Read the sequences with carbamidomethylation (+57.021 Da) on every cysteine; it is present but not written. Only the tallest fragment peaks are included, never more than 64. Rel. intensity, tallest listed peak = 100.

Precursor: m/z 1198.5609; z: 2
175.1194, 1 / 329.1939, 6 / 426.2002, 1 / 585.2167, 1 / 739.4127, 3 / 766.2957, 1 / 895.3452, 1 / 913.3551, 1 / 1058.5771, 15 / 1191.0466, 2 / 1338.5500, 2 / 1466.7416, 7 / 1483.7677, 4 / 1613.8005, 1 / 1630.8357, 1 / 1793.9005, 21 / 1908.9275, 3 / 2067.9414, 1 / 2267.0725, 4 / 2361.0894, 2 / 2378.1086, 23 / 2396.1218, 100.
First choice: EGTAEDYFPVNDYRPLAEGPR
Conf.: 0.90
PTMs: none
Elemental formula: C106H154N28O36
Calculated monoisotopic mass: 2395.1081 Da
Precursor mass error: -0.3 ppm
Cleavages seen: 9 of 20
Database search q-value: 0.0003
Protein match: Inosamine-phosphate amidinotransferase 1 (strB1, A0ABY3ZDF8)
Residues: 365-385
Precursor neutral mass: 2395.107 Da
Residues the ladder does not order: G2-E5, P9-D12, Y13-R14, P15-E18, G19-P20
Peak labels:
mz,ion
2396.1218,parent
1793.9005,y15
1058.5771,y9
1466.7416,y13-NH3
329.1939,y3
1483.7677,y13
2267.0725,y20
1908.9275,y16
739.4127,y7
1338.5500,b12
913.3551,b8
1630.8357,y14
585.2167,b6-H2O
2067.9414,b18
895.3452,b8-H2O
766.2957,b7
426.2002,internal PVND
1613.8005,y14-NH3
175.1194,y1

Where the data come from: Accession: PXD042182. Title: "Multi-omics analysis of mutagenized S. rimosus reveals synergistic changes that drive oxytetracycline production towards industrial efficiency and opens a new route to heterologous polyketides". The sample was taken from Streptomyces rimosus subsp. rimosus. Sample details: material: cells. Proteins were cut into peptides with trypsin. Analysis was carried out on Q Exactive HF. Charge deconvolution was applied to those fragments whose charge was readable.